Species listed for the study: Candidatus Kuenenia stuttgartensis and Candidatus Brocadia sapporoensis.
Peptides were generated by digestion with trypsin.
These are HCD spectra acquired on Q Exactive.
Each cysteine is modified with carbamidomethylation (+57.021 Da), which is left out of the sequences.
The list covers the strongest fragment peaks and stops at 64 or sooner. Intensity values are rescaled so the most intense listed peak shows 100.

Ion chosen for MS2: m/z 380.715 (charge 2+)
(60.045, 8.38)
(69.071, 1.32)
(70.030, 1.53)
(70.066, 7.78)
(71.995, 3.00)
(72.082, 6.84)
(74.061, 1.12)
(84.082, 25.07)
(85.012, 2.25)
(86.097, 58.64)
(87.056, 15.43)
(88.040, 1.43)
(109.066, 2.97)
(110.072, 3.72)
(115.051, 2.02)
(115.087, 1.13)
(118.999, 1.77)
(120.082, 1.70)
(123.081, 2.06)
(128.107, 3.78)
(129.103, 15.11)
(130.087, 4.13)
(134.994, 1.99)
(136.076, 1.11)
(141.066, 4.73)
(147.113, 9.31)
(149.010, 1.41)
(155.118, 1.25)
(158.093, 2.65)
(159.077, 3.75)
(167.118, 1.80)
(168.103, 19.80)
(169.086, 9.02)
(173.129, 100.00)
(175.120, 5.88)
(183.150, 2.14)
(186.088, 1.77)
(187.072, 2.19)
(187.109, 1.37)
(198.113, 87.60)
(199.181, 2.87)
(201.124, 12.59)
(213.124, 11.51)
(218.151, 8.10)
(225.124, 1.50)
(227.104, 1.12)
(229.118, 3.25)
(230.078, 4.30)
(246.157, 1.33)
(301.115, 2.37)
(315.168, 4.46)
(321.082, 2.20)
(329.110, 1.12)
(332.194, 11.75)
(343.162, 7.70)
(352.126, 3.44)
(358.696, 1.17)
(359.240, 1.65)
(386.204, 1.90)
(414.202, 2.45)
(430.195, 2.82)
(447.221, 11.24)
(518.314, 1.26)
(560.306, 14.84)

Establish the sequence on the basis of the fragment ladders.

Precursor m/z 380.715 at 2+ works out to 759.415 Da neutral mass.

y ions, from the C-terminus, starting at water plus a proton (19.018):
y1 147.113: +128.095 = K
y2 218.151: +71.038 = A
y3 332.194: +114.043 = N
y4 447.221: +115.027 = D
y5 560.306: +113.085 = L/I
Step from the final y ion to the whole peptide (MH+): 200.12 = possibly L/I + S, or T + V

Sequence with mass gaps: [200.12]LDNAK. L stands for leucine or isoleucine, which have the same mass.

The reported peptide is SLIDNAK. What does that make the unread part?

SL weighs 200.116, for the gap of 200.12.
Whole peptide: calculated 759.413 Da, measured 759.415.

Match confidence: near certain, 99%
Peak annotations: 60.05: a1; 84.08: imm K-NH3; 86.10: imm L/I; 87.06: imm N; 88.04: imm D; 129.10: y1-H2O; 130.09: y1-NH3; 147.11: y1; 158.09: int(NA-CO); 173.13: a2; 186.09: int(NA); 201.12: b2; 218.15: y2; 229.12: int(ID); 230.08: int(DN); 301.12: int(DNA); 315.17: y3-NH3; 332.19: y3; 343.16: int(IDN); 414.20: int(IDNA); 430.20: y4-NH3; 447.22: y4; 560.31: y5